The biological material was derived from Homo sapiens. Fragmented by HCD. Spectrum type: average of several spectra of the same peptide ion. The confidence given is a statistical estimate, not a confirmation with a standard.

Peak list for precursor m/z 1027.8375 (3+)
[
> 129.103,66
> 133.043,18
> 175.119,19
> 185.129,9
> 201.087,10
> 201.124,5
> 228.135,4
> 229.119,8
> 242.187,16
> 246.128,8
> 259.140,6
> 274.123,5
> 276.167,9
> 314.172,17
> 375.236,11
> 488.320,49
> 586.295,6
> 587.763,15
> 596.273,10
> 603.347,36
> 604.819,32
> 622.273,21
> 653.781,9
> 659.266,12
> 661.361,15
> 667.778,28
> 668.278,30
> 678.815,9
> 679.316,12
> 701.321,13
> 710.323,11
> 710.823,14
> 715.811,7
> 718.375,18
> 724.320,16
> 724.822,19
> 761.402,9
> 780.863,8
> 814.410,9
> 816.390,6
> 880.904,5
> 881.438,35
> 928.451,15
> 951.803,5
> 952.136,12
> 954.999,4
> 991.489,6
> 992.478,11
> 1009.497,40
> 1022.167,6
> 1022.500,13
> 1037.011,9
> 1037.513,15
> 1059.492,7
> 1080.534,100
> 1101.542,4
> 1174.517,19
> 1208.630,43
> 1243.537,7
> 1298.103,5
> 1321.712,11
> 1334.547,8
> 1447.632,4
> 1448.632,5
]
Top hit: LDNSRDLNMDC(+57.02)IIAEIKAQYDDIVTR
How sure: 0.99
Alternatives: none found
Explained intensity: 82%
Order taken from the database: L1-D2, N3-R5, A14-E15
Peak labels:
[
> 129.103,66 unknown
> 133.043,18 imm C(cam)
> 175.119,19 y1+
> 185.129,9 int(IA)
> 201.087,10 int(AE)
> 201.124,5 a2+
> 228.135,4 int(LN)
> 229.119,8 b2+
> 242.187,16 int(IK)
> 246.128,8 int(C(+57.02)I-CO)
> 259.140,6 y2-NH3+
> 274.123,5 int(C(+57.02)I)
> 276.167,9 y2+
> 314.172,17 int(IAE)
> 375.236,11 y3+
> 488.320,49 y4+
> 586.295,6 b5+
> 587.763,15 b10++
> 596.273,10 unknown
> 603.347,36 y5+
> 604.819,32 y10++
> 622.273,21 unknown
> 653.781,9 unknown
> 659.266,12 b11-NH3++
> 661.361,15 y11++
> 667.778,28 b11++
> 668.278,30 b11++ iso1
> 678.815,9 unknown
> 679.316,12 unknown
> 701.321,13 b6+
> 710.323,11 unknown
> 710.823,14 unknown
> 715.811,7 b12-NH3++
> 718.375,18 y6+
> 724.320,16 b12++
> 724.822,19 b12++ iso1
> 761.402,9 y13++
> 780.863,8 b13++
> 814.410,9 b7+
> 816.390,6 unknown
> 880.904,5 b15++
> 881.438,35 y7+
> 928.451,15 b8+
> 951.803,5 y24+++
> 952.136,12 y24+++ iso1
> 954.999,4 unknown
> 991.489,6 y8-H2O+
> 992.478,11 y8-NH3+
> 1009.497,40 y8+
> 1022.167,6 precursor-NH3+++
> 1022.500,13 precursor-NH3+++ iso1
> 1037.011,9 b18++
> 1037.513,15 b18++ iso1
> 1059.492,7 b9+
> 1080.534,100 y9+
> 1101.542,4 unknown
> 1174.517,19 b10+
> 1208.630,43 y10+
> 1243.537,7 unknown
> 1298.103,5 unknown
> 1321.712,11 y11+
> 1334.547,8 b11+
> 1447.632,4 b12+
> 1448.632,5 b12+ iso1
]